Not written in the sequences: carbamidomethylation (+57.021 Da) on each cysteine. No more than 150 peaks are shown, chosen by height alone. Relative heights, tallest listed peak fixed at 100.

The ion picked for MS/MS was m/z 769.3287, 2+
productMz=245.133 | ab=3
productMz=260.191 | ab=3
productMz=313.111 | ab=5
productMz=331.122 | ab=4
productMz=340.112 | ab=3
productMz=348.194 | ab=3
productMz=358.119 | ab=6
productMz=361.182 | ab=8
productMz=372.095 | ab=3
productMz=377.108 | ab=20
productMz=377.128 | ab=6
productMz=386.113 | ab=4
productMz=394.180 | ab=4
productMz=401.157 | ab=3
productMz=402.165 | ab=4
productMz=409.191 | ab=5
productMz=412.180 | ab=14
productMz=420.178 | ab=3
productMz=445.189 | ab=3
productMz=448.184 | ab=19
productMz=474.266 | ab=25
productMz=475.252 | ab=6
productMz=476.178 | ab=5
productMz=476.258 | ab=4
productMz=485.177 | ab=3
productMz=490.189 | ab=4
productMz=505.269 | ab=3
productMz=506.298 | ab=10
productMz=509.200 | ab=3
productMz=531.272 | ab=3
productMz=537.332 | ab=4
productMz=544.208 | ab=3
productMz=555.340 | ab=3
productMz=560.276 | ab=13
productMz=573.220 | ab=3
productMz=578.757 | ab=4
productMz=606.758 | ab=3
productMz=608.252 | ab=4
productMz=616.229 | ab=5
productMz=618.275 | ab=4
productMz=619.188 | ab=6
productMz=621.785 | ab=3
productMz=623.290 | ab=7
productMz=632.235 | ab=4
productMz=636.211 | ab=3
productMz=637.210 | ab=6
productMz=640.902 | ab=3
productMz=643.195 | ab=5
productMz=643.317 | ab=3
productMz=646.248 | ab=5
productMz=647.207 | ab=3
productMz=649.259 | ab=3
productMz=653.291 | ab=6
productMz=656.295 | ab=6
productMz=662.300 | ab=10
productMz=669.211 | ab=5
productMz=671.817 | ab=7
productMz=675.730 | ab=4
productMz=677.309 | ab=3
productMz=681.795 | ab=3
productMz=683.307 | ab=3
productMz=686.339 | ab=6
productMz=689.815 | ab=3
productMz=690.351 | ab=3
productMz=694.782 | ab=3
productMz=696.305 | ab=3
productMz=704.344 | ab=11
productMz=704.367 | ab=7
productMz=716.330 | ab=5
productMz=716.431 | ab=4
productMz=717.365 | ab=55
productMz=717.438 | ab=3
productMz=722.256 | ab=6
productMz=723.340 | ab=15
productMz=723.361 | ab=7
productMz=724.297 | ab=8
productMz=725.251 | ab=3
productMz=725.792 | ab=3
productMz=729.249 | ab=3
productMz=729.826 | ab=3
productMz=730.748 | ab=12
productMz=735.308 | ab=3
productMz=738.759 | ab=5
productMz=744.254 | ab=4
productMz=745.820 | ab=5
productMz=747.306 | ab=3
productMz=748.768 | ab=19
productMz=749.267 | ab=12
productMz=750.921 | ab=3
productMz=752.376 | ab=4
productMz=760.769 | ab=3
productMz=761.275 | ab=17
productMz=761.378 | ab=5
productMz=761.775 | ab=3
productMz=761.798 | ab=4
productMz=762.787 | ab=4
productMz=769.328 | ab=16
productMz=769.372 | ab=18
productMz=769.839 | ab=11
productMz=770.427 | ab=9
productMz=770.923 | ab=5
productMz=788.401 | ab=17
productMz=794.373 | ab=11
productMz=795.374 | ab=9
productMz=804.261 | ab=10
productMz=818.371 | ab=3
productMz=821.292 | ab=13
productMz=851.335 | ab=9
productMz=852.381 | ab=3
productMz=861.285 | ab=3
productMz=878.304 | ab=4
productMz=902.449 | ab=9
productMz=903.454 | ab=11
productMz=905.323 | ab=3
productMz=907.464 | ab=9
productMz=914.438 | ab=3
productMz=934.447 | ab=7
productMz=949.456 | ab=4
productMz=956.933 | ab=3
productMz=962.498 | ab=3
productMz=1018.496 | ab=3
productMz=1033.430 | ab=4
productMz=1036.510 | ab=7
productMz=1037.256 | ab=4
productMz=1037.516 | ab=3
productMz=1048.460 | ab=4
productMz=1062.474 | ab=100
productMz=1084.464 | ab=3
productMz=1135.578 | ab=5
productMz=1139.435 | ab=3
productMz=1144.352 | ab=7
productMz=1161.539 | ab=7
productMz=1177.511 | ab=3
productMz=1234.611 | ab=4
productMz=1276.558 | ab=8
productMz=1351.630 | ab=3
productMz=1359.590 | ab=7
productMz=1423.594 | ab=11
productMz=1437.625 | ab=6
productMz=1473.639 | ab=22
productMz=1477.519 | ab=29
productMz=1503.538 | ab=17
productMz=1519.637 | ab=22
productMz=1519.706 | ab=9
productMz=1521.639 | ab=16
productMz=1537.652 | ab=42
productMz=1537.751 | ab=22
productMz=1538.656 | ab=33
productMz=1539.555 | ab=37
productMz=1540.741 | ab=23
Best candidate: GGM(+15.99)DVCNAGWLADR (confidence 0.99)
Modified residues: oxidation on M3 | Calculated monoisotopic mass: 1536.6449 Da | Error: -1.4 ppm | Bonds covered: 10 of 13 | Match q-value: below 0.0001 | Precursor neutral mass: 1536.643 Da
Explained peaks:
m/z 1062.474: y9
m/z 717.365: y6
m/z 1537.652: prec
m/z 1538.656: prec isotope
m/z 474.266: y4
m/z 377.108: b4
m/z 448.184: a5
m/z 788.401: y7
m/z 769.328: prec^2+
m/z 412.180: b5-CH4SO
m/z 821.292: b8
m/z 1423.594: y12
m/z 804.261: b8-NH3
m/z 902.449: y8
m/z 361.182: y3
m/z 1276.558: y11
m/z 1161.539: y10
m/z 313.111: b4-CH4SO
m/z 476.178: b5
m/z 878.304: b9
m/z 861.285: b9-NH3
m/z 643.317: y5-NH3
m/z 636.211: b6

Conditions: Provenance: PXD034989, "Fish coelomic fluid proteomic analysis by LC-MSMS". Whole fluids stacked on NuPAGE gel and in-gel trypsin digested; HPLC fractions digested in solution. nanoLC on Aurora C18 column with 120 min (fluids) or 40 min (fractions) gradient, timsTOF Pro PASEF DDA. Proteolysis: trypsin. Spectrometer: timsTOF Pro.